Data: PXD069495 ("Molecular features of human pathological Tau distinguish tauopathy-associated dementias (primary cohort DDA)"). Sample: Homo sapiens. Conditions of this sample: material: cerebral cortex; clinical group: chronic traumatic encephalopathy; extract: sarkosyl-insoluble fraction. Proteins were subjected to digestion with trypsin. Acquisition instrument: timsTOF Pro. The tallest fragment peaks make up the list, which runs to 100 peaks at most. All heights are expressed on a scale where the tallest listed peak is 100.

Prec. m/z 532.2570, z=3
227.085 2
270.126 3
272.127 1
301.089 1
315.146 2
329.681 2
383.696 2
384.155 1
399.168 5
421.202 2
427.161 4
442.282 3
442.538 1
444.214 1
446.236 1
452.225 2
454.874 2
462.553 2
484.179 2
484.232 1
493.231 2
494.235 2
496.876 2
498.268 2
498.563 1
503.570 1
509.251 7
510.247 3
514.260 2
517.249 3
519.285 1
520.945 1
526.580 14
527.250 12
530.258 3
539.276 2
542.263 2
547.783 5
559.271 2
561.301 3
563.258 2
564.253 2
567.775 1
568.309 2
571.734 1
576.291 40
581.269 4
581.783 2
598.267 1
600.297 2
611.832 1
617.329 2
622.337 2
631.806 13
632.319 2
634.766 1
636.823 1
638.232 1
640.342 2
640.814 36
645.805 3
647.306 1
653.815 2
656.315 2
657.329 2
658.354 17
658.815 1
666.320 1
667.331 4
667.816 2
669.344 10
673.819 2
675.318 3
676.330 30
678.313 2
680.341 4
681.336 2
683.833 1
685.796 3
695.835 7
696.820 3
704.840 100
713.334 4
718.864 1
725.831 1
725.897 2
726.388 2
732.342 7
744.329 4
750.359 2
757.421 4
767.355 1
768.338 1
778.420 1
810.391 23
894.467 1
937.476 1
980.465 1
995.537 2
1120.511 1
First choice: WGAEGQRPGFGYGGR
Confidence: 99%
Elemental formula: C71H99N23O20; Calculated mass: 1593.7437 Da; Precursor error: +3.4 ppm; Bonds covered: 10 of 14; Observed mass: 1593.749 Da; Order taken from the database: Q6-R7, Y12-R15
Explained peaks: 452.23 (y4) | 509.25 (y5) | 656.32 (y6) | 713.33 (y7) | 810.39 (y8) | 547.78 (y10^2) | 576.29 (y11^2) | 640.81 (y12^2) | 676.33 (y13^2) | 704.84 (y14^2) | 315.15 (b3) | 567.78 (y11-NH3^2) | 631.81 (y12-H2O^2) | 667.33 (y13-H2O^2) | 667.82 (y13-NH3^2) | 695.84 (y14-H2O^2) | 767.36 (b7-H2O) | 768.34 (b7-NH3) | 563.26 (b11-H2O^2) | 526.58 (prec-NH3^3)